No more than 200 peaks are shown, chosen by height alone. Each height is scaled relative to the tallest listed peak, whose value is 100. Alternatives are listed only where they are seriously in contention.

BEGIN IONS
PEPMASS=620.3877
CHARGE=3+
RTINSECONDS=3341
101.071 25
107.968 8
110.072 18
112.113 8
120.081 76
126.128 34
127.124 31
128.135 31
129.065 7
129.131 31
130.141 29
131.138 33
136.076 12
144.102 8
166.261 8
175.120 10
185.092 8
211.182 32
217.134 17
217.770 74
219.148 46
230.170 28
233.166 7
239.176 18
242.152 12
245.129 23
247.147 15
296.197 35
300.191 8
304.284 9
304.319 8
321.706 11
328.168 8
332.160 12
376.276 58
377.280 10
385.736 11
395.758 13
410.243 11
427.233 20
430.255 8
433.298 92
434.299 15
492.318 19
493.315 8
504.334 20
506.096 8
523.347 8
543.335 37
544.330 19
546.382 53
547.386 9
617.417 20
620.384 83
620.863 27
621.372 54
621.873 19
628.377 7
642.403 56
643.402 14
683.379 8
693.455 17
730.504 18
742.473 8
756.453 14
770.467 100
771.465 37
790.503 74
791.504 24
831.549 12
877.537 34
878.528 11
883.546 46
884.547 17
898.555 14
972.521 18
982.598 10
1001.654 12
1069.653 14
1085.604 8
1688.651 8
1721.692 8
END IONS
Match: [TMT6plex]-AELVQLVSPFLGK[TMT6plex] [firm, 99%]
PTMs: a TMT 6/10/11-plex tag on the N-terminus and a TMT 6/10/11-plex tag on K13; Chemical formula: C82[13C]8H149N17[15N]2O22; Theoretical neutral mass: 1858.1334 Da; Mass error: +4.2 ppm; Bond coverage: 11 of 12; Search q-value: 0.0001; Neutral mass: 1858.141 Da
Ions assigned: 770.47 [b5]; 433.30 [y2]; 620.38 [prec^3]; 120.08 [F immonium]; 790.50 [y5]; 376.28 [y1]; 642.40 [b4]; 546.38 [y3]; 883.55 [b6]; 543.34 [b3]; 771.47 [b5 isotope]; 877.54 [y6]; 126.13 [reporter]; 131.14 [reporter]; 129.13 [reporter]; 128.14 [reporter]; 127.12 [reporter]; 130.14 [reporter]; 230.17 [intact tag]; 101.07 [Q immonium]; 791.50 [y5 isotope]; 245.13 [PF internal]; 693.46 [y4]; 217.13 [PF-CO internal]; 884.55 [b6 isotope]; 434.30 [y2 isotope]; 643.40 [b4 isotope]; 1069.65 [b8]; 395.76 [y5^2]; 242.15 [QL internal]; 332.16 [SPF internal]; 377.28 [y1 isotope]; 547.39 [y3 isotope]; 300.19 [LVS internal]; 430.26 [b2]; 185.09 [SP internal]; 742.47 [a5]

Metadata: Sample origin: Rattus norvegicus. The digesting enzyme was trypsin. Setup: Q Exactive HF, HCD.